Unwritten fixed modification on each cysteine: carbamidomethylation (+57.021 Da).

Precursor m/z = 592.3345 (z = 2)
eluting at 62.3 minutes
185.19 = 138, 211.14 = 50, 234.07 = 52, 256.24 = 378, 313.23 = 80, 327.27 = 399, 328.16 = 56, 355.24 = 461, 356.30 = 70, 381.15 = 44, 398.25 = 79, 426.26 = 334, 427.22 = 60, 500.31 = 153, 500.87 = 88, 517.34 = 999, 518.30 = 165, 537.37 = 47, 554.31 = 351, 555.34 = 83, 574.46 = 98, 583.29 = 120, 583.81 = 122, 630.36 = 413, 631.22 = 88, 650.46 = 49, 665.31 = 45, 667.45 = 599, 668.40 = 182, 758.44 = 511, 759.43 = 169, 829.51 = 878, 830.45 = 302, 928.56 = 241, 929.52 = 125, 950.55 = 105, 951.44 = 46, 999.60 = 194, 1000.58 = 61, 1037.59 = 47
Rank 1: ALAVAQLPDASK
Estimated confidence: high
Modified residues: none
Chemical formula: C52H90N14O17
Calculated monoisotopic mass: 1182.6608 Da
Mass error: -5.4 ppm
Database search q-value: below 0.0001
Source protein: peptidylprolyl isomerase (AB1Y20_017567, A0AB34JN01)
Residues: 232-243
Taxon: Prymnesium parvum
Neutral mass: 1182.654 Da
Peak identities:
234.07,y2
517.34,y5
630.36,y6
758.44,y7
829.51,y8
928.56,y9
999.60,y10
185.19,b2
256.24,b3
355.24,b4
426.26,b5
554.31,b6
667.45,b7
950.55,b10
1037.59,b11
537.37,b6-NH3
650.46,b7-NH3
327.27,a4
398.25,a5
500.31,y5-NH3 or y10^2+
583.29,p-H2O^2+
356.30,b4 M+1
427.22,b5 M+1
518.30,y5 M+1
555.34,b6 M+1
631.22,y6 M+1
668.40,b7 M+1
759.43,y7 M+1
830.45,y8 M+1
929.52,y9 M+1
951.44,b10 M+1
1000.58,y10 M+1

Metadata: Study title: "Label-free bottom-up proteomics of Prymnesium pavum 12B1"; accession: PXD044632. In terms of species, the sample is from Prymnesium parvum. Conditions of this sample: strain: 12B1; material: lyophilized cell pellet; extract: tryptic peptides (urea/SDS lysate). Digestion protease: trypsin. Fragmentation by CID; spectra measured on Orbitrap Fusion. Fragment m/z values are accurate only to about 0.5.